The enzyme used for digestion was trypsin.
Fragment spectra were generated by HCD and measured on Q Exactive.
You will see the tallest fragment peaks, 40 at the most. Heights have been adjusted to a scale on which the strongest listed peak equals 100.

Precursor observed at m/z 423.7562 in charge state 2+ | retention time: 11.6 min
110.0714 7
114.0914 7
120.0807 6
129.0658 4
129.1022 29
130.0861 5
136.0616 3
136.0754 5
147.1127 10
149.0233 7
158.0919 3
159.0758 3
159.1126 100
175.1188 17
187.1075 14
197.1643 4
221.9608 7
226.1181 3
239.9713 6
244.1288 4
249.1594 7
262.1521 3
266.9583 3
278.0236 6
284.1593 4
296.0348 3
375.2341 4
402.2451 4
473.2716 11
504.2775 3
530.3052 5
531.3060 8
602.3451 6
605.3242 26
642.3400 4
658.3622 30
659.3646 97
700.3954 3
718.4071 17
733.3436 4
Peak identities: 158.0919 is y1-NH3 | 175.1188 is y1 | 244.1288 is y4-NH3^2 | 262.1521 is y2 | 375.2341 is y3 | 504.2775 is y4 | 605.3242 is y5 | 700.3954 is y6-H2O | 718.4071 is y6
Top hit: KLTELSR - 0.99
PTMs: none
Bond coverage: 6 of 6
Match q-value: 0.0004